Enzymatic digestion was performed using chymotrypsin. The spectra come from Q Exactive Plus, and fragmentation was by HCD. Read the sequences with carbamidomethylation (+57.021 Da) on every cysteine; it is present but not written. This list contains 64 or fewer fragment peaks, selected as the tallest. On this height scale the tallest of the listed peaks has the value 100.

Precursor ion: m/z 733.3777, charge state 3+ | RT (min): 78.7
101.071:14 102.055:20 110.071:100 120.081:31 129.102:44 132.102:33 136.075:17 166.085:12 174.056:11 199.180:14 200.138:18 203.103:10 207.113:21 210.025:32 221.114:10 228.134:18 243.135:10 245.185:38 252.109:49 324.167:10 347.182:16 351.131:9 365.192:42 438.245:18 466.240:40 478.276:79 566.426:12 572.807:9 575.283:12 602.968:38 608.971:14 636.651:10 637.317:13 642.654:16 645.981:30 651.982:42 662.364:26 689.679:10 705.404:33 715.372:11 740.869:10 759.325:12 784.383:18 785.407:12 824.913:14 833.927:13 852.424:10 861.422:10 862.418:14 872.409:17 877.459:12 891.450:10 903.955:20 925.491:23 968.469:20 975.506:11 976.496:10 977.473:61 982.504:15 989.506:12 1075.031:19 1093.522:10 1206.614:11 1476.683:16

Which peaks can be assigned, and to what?
y1: 132.10
y2: 245.19
b2: 252.11
b3: 365.19
b4: 478.28
b6: 662.36
b8: 877.46
b10: 1093.52
b11: 1206.61
b13^2+: 740.87
b14^2+: 784.38
b15^2+: 833.93
b16^2+: 862.42
b18^2+: 977.47
y16-NH3^2+: 852.42
b3-H2O: 347.18
b15-H2O^2+: 824.91
b17-H2O^2+: 903.96
b18-H2O^2+: 968.47
internal NI-CO: 200.14
internal NI: 228.13
internal EL: 243.14
internal HSV: 324.17
Imm-Q: 101.07
Imm-E: 102.06
Imm-H: 110.07

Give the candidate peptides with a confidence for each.
HNILPSQSTDLHHSVGTELL (almost certain, 99%)

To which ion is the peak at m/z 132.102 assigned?
Peak at m/z 132.102, assigned y1: the last residue (L), charge 1+.

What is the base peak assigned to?
The peak at m/z 110.071 belongs to Imm-H, i.e. the immonium ion of histidine.

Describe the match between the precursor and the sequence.
m/z calculated: 733.3782. Resulting error: -0.7 ppm.